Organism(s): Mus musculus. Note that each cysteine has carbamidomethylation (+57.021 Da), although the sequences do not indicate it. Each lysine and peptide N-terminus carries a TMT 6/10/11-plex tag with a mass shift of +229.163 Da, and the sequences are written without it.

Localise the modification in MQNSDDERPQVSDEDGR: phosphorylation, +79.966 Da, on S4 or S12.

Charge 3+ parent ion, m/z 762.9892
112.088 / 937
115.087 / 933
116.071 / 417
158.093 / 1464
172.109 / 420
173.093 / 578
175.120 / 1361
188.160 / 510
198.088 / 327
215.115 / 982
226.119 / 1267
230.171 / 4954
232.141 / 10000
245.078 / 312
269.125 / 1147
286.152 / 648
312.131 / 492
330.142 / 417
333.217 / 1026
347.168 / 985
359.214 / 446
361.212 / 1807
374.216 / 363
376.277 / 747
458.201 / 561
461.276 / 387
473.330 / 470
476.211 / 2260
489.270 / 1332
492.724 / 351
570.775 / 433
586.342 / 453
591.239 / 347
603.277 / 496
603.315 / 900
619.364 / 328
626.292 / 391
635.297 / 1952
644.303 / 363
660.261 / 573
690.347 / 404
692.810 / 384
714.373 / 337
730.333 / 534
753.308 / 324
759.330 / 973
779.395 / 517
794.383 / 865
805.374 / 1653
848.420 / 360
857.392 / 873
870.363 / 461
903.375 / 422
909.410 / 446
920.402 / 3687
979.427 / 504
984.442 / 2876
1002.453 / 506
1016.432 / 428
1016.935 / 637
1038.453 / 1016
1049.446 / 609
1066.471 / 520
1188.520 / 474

The assignment to S12 agrees with b8++ at 603.277, b6+ at 920.402 and b7+ at 1049.446, while the assignment to S4 does not. The modification is on S12: MQNSDDERPQVS[Phospho]DEDGR.

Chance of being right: 99%
Peak labels:
imm(R-NH3)	112.088
y1-NH3+	158.093
y1+	175.120
y2-NH3+	215.115
int. PQ	226.119
intact tag	230.171
y2+	232.141
int. DE	245.078
int. ER	286.152
y3-NH3+	330.142
a1+	333.217
y3+	347.168
b1+	361.212
y4-H2O+	458.201
a2+	461.276
y4+	476.211
b2+	489.270
y9-H3PO4++	492.724
y10-H3PO4++	570.775
y5+	591.239
b8++	603.277
b3+	603.315
y11-H3PO4++	635.297
y6-H3PO4+	660.261
b4+	690.347
y12-H3PO4++	692.810
prec-H3PO4+++	730.333
y7-H3PO4+	759.330
b5+	805.374
b13-H3PO4++	857.392
b6-NH3+	903.375
b6+	920.402
b15-H3PO4++	979.427
y9-H3PO4+	984.442
b7+	1049.446
b8-NH3+	1188.520